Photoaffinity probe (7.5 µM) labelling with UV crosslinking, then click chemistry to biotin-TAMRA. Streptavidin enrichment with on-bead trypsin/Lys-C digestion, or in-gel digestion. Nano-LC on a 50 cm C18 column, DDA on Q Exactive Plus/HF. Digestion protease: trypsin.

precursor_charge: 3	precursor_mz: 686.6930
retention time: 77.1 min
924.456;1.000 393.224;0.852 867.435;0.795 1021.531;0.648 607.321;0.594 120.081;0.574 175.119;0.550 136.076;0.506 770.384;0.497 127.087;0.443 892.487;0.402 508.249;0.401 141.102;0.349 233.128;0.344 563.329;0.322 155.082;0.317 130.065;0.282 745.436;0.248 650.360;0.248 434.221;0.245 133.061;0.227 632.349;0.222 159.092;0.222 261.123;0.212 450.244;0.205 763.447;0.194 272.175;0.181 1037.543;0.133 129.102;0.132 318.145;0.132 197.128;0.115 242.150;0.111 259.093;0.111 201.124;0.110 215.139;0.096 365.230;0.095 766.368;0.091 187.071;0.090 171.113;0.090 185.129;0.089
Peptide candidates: {"ALAHGLSLEEIGPYVDAFR": "99%"}
Formula: C94H144N24O28
Calculated monoisotopic mass: 2057.0582 Da
Mass error: -0.5 ppm
Bonds covered: 14 of 18
Protein match: aspartate--tRNA ligase (PTSG_04498, F2U8R0)
Residues: 476-494
Protein's organism: Salpingoeca rosetta
Neutral mass: 2057.057 Da
Order not shown by the fragments: A1-L2, A3-H4, D16-F18
What each peak is: 120.081 is immonium F, 127.087 is internal GP-CO, 136.076 is immonium Y, 155.082 is internal GP, 171.113 is internal GL, 175.119 is y1, 185.129 is b2, 187.071 is internal DA, 201.124 is internal LS, 233.128 is internal PY-CO, 259.093 is internal EE, 261.123 is internal PY, 318.145 is internal GPY, 365.230 is a4, 393.224 is b4, 434.221 is y7^2, 450.244 is b5, 508.249 is y4, 563.329 is b6, 607.321 is y5, 632.349 is b7-H2O, 650.360 is b7, 745.436 is b8-H2O, 763.447 is b8, 770.384 is y6, 867.435 is y7, 892.487 is b9, 924.456 is y8, 1021.531 is b10, 1037.543 is y9